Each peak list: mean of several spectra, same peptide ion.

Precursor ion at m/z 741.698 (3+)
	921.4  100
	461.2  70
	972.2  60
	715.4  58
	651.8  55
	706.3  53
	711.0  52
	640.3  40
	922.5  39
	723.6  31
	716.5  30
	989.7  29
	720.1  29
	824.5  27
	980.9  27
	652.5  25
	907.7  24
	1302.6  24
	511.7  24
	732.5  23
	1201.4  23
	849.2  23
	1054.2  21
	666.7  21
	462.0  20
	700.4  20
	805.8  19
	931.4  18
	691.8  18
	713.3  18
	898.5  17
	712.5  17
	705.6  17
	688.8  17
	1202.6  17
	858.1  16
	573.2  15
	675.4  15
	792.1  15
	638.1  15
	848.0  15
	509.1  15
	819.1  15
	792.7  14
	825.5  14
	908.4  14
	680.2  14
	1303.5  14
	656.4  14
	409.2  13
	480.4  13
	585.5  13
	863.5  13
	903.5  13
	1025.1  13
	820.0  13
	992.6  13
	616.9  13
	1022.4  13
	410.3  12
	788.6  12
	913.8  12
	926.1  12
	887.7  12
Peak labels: 409.2 = y3 +YAR, 480.4 = y4 +A, 640.3 = y5 +C[Carbamidomethyl], 921.4 = y8 +PLA, 461.2 = y8(2+), 1022.4 = y9 +T, 511.7 = y9(2+), 585.5 = y10(2+) +F, 858.1 = y15(2+), 509.1 = b4, 1201.4 = b10, 1302.6 = b11 +T, 651.8 = b11(2+), 792.7 = b14(2+) +PLA, 989.7 = b17(2+) +C[Carbamidomethyl]AY, 1025.1 = b18(2+) +A, 863.5 = b15-H2O(2+), 700.4 = y12(2+) or b12(2+), 711.0 = y6 or b6, 824.5 = y7 or b7, 907.7 = y16(2+) or b16(2+), 922.5 = y8+i, 1202.6 = b10+i, 1303.5 = b11+i
Best match: VYFVSDITEFTPLAC[Carbamidomethyl]AYAR
Reliability: 99%
Formula: C103H151N23O30S
Calculated mass: 2222.0718 Da
Intensity explained: 45%
Residues whose order the peaks leave open: V1-V4, S5-E9, P12-A14

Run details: Species: Schizosaccharomyces pombe. The data were collected using CID fragmentation. Fragment tolerance: 0.5 m/z.